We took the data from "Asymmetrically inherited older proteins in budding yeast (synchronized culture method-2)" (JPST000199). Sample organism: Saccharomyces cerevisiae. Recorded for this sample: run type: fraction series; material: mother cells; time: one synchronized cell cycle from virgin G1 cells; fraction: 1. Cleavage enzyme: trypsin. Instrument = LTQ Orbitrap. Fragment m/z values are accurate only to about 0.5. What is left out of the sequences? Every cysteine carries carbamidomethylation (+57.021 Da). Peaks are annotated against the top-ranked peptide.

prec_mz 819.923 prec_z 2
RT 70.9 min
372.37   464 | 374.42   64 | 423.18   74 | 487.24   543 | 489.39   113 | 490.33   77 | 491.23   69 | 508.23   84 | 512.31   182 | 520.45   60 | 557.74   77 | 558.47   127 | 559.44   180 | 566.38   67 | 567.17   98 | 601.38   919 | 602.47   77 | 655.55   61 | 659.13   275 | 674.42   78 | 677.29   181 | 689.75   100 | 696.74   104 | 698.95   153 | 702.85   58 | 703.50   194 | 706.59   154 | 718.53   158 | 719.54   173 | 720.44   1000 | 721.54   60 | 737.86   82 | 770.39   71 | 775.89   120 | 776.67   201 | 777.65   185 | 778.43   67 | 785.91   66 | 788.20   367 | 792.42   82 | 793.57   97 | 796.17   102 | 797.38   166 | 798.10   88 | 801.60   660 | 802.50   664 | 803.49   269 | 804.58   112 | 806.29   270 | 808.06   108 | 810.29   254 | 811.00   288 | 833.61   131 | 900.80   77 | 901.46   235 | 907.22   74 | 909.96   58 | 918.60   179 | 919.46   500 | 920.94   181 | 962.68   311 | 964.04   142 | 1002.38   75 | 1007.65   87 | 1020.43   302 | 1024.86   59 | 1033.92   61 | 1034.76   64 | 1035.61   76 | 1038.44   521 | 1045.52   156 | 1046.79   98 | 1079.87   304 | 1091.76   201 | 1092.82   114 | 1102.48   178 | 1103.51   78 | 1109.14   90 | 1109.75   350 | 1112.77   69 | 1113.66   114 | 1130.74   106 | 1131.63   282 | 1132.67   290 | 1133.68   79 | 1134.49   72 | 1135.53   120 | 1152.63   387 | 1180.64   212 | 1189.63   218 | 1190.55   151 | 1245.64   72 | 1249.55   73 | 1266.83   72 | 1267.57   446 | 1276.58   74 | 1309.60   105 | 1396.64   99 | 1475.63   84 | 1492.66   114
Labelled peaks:
720.44: y6
833.61: y7 +I
962.68: y8 +E
1109.75: y9 +F
1180.64: y10 +A
1309.60: y11 +E
655.55: y11 2+
1396.64: y12 +S
698.95: y12 2+
677.29: b6
806.29: b7 +E
919.46: b8 +I
703.50: y6-NH3
512.31: b5-H2O
901.46: b8-H2O
811.00: parent-H2O 2+
721.54: y6 M+1
Candidate: EISEAFEILNDPQK(+6)
Estimated probability: 99%
Mods: a heavy SILAC label on K14
Calculated mass: 1637.8244 Da
Backbone bonds with an ion: 7 of 13
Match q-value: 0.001
Protein match: Protein SIS1 (SIS1, P25294)
Species: Saccharomyces cerevisiae
Order not shown by the fragments: E1-I2, L9-K14